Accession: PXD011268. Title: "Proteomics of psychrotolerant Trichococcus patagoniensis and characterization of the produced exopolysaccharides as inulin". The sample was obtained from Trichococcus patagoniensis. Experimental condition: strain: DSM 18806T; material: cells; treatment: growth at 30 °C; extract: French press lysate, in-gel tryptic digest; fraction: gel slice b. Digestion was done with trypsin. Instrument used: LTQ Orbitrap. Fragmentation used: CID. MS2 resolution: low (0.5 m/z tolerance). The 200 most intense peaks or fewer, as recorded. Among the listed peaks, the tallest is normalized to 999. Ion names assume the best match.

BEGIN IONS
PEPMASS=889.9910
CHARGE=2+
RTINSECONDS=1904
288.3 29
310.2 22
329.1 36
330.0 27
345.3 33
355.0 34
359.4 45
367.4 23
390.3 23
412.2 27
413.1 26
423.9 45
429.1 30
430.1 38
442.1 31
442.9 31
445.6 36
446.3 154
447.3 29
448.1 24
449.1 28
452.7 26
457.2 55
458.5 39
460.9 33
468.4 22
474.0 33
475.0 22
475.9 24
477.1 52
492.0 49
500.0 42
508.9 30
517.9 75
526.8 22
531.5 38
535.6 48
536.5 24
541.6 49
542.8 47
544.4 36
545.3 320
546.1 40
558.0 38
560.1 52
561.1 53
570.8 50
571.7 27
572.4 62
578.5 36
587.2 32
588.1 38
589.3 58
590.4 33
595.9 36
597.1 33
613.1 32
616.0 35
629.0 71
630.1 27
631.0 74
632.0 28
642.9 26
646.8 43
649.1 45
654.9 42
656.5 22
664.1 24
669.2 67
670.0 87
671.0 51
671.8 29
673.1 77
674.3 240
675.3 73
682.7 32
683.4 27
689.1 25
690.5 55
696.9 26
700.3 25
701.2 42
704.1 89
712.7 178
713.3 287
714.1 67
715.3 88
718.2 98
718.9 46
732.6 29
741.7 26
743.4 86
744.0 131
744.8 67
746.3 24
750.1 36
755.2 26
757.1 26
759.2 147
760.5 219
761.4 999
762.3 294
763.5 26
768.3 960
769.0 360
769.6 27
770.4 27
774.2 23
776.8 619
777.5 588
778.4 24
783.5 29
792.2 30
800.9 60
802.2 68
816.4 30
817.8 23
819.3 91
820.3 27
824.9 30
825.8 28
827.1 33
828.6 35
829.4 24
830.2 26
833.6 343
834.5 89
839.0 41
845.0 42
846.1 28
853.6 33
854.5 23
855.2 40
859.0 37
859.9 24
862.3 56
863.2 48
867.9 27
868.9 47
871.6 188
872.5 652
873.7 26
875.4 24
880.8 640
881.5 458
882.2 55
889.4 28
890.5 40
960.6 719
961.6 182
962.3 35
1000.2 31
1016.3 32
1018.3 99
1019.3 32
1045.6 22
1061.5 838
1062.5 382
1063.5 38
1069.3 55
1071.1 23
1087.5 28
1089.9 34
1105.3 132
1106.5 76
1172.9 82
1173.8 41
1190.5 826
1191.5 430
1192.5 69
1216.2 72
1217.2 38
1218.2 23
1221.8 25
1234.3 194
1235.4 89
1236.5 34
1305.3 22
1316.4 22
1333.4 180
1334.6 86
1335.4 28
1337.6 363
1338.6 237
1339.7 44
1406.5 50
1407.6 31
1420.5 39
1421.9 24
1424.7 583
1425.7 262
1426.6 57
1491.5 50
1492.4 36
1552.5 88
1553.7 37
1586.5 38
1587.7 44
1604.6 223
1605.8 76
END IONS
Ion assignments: 429.1 y4-17, 442.1 b4, 446.3 y4, 447.3 y4 M+1, 545.3 y5, 546.1 y5 M+1, 589.3 b5, 674.3 y6, 675.3 y6 M+1, 700.3 b6-18, 701.2 b6-17, 713.3 y13^2, 718.2 b6, 743.4 y7-18, 761.4 y7, 762.3 y7 M+1, 776.8 y14^2, 819.3 b7, 820.3 b7 M+1, 833.6 y15^2, 880.8 p-18^2, 960.6 y9, 961.6 y9 M+1, 1061.5 y10, 1062.5 y10 M+1, 1087.5 b10-18, 1190.5 y11, 1191.5 y11 M+1, 1337.6 y12, 1338.6 y12 M+1, 1424.7 y13, 1425.7 y13 M+1, 1587.7 b15-17, 1604.6 b15, 1605.8 b15 M+1
First choice: LLQSFETAKSEVSAIR
ID confidence: 99%
Close rivals: none close
Protein match: Phosphoenolpyruvate-protein phosphotransferase (C8U37_10192, A0A2T5IR09) | Organism: Trichococcus patagoniensis | Neutral mass: 1777.967 Da | Order not fixed by the main ion series: A8-K9, S13-I15